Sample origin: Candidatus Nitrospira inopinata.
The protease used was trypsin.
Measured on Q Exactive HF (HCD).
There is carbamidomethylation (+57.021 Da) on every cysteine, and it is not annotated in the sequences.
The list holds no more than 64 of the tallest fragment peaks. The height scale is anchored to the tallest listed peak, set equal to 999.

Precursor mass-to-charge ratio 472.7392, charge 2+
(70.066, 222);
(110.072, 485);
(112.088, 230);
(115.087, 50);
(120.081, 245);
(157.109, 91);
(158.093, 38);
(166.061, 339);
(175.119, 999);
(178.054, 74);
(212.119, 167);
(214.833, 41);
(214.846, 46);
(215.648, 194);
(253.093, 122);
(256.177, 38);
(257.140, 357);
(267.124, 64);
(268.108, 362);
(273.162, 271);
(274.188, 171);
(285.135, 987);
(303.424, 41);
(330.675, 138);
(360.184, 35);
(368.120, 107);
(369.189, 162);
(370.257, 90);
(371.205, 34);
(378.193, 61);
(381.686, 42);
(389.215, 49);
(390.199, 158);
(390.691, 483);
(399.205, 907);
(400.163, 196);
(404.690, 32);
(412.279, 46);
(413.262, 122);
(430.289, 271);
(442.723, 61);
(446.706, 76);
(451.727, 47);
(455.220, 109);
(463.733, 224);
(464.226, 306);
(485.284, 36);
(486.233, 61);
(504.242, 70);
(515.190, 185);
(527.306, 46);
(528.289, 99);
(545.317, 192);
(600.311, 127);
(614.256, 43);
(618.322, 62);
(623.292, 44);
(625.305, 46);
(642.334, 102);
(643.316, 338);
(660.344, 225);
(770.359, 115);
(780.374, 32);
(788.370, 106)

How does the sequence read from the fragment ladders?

The precursor's neutral mass is 943.464 Da, given m/z 472.7392 and charge 2+.

Take water plus a proton (19.018) as the start and read the y series from the C-terminus:
y1 175.119: +156.101 = R
y3 430.289: +255.170 = possibly R + V
y4 545.317: +115.028 = D
y5 660.344: +115.027 = D
MH+ minus the last y ion: 284.13 = possibly F + H

Series: b; read from: N-terminus; start: a proton (1.007):
b2 285.135: +284.128 = possibly F + H
b3 400.163: +115.028 = D
b4 515.190: +115.027 = D
b5 614.256: +99.066 = V
b6 770.359: +156.103 = R
From the end of the b ladder to the whole peptide (MH+, less water): 156.10 = R

Partial sequence: <284.128>DDVRR.

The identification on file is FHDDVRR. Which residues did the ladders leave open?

284.128 = FH (calculated 284.127)
Its calculated mass is 943.462 Da, and the precursor gives 943.464.

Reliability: 99%
Peak assignments: 175.12 [y1+]; 430.29 [y3+]; 545.32 [y4+]; 273.16 [y4++]; 660.34 [y5+]; 330.68 [y5++]; 399.21 [y6++]; 285.14 [b2+]; 400.16 [b3+]; 515.19 [b4+]; 614.26 [b5+]; 770.36 [b6+]; 157.11 [y1-H2O+]; 158.09 [y1-NH3+]; 412.28 [y3-H2O+]; 413.26 [y3-NH3+]; 527.31 [y4-H2O+]; 528.29 [y4-NH3+]; 642.33 [y5-H2O+]; 643.32 [y5-NH3+]; 780.37 [y6-NH3+]; 390.20 [y6-H2O++]; 390.69 [y6-NH3++]; 267.12 [b2-H2O+]; 257.14 [a2+]; 463.73 [prec-H2O++]; 464.23 [prec-NH3++]; 253.09 [internal HD]; 256.18 [internal VR]; 368.12 [internal HDD]; 371.21 [internal DVR]; 486.23 [internal DDVR]; 110.07 [immonium H]; 112.09 [immonium R-NH3]; 120.08 [immonium F]